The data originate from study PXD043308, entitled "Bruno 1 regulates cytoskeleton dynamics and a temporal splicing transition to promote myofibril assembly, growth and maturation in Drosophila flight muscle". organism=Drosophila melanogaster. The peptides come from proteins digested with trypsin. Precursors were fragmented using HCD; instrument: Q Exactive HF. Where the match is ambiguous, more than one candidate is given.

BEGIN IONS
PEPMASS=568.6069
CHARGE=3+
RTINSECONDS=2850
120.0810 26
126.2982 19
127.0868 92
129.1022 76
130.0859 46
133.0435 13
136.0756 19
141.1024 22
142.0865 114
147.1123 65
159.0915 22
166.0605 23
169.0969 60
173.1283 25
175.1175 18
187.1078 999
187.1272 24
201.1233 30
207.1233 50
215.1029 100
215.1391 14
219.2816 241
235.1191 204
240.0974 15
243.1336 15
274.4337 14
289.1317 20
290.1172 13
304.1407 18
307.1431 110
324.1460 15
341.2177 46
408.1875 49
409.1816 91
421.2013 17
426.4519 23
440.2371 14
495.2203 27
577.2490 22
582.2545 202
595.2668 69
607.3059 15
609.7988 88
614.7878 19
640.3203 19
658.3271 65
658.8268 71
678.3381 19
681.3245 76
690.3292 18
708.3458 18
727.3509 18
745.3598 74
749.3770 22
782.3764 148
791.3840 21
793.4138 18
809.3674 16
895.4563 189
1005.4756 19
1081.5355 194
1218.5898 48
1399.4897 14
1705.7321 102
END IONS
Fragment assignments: y1 (147.11); y2 (307.14); y3 (408.19); y4 (495.22); y5 (582.25); y6 (681.32); y7 (782.38); y8 (895.46); y9 (1081.54); y10 (1218.59); y10++ (609.80); y11++ (658.33); y13++ (745.36); b2 (215.10); b7 (809.37); y1-H2O (129.10); y1-NH3 (130.09); y2-H2O (289.13); y2-NH3 (290.12); b9-H2O (1005.48); b13-H2O++ (690.33); a2 (187.11); int TV-CO (173.13); int TV (201.12); int PH-CO (207.12); int IT (215.14); int PH (235.12); int HW (324.15); int SSPH (409.18); int PHW (421.20); immonium C(cam) (133.04); immonium W (159.09); y11++ M+1 (658.83)
Suggested sequence: DVSSPHWITVSSTC[Carbamidomethyl]K [very strong]
Modifications: carbamidomethylation on C14; Molecular formula: C73H114N20O25S; Calculated monoisotopic mass: 1702.7985 Da; Mass error: +0.2 ppm; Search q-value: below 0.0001; Source protein: Bent, isoform F (bt, D1YSG0); Neutral mass: 1702.799 Da